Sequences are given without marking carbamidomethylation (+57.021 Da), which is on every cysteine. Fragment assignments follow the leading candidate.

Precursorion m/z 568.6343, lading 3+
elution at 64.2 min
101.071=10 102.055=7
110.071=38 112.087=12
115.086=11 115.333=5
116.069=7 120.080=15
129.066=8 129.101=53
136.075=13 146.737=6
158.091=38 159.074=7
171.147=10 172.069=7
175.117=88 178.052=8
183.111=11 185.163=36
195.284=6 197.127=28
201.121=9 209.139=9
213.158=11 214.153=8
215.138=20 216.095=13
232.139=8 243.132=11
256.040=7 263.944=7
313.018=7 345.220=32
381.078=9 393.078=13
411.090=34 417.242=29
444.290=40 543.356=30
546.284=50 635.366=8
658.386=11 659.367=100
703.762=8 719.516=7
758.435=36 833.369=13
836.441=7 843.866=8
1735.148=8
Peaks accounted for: 102.055: immonium E, 112.087: immonium R-NH3, 158.091: y1-NH3, 175.117: y1, 216.095: b2, 417.242: y3, 546.284: y4, 659.367: y5, 758.435: y6, 833.369: b8
Shortlist: {"TNMKTGEALVIELER": 0.99}
Chemical formula: C72H126N20O25S | Calculated mass: 1702.8924 Da | Precursor error: -6.6 ppm | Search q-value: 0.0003 | Protein: Small ribosomal subunit protein uS4 (rpsD, Q9KXP5) | Position in protein: 78-92 | Measured neutral mass: 1702.881 Da

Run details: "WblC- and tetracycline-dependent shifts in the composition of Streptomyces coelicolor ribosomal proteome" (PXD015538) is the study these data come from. The sample material stems from Streptomyces coelicolor A3(2). Conditions of this sample: strain: A3(2); material: 70S ribosome fraction; genotype: wild type; treatment: untreated. Protease used: trypsin. Mass spectrometer Q Exactive, fragmentation HCD.